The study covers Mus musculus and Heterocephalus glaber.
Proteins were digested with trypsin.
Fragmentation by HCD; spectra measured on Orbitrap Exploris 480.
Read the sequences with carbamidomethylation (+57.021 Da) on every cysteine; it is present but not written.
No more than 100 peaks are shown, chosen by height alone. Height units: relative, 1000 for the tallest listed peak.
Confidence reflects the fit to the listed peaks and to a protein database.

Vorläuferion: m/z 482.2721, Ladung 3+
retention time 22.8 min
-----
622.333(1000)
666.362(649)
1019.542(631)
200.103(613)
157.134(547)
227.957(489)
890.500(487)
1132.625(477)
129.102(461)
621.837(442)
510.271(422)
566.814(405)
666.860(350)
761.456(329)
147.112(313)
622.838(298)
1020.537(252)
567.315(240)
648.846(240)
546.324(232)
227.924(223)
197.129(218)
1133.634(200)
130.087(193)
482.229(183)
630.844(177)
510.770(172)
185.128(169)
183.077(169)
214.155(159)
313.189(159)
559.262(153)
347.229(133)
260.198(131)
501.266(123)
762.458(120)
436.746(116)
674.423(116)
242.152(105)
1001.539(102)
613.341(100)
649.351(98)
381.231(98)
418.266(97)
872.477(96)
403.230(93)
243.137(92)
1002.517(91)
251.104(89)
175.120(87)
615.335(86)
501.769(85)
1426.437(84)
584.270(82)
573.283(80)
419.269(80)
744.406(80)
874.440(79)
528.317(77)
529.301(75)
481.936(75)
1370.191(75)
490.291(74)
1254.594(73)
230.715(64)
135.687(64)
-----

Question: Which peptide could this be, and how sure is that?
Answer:
- IAQLEESKQASIK - secure

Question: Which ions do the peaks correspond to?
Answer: y11-NH3++ = 622.333, y12++ = 666.362, y9 = 1019.542, internal AQ = 200.103, a2 = 157.134, y8 = 890.500, y10 = 1132.625, y1-H2O = 129.102, y11-H2O++ = 621.837, y9++ = 510.271, y10++ = 566.814, y12++ iso1 = 666.860, y7 = 761.456, y1 = 147.112, y11-NH3++ iso1 = 622.838, y9 iso1 = 1020.537, y10++ iso1 = 567.315, y5 = 546.324, y10 iso1 = 1133.634, y1-NH3 = 130.087, y11++ = 630.844, y9++ iso1 = 510.770, b2 = 185.128, internal QL-CO = 214.155, b3 = 313.189, y3 = 347.229, y2 = 260.198, y9-H2O++ = 501.266, y7 iso1 = 762.458, y8-H2O++ = 436.746, y6 = 674.423, internal QL = 242.152, y9-H2O = 1001.539, y7++ = 381.231, y4 = 418.266, y8-H2O = 872.477, y9-NH3 = 1002.517, y9-H2O++ iso1 = 501.769, y5-H2O = 528.317, y5-NH3 = 529.301

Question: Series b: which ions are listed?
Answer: b2 and b3.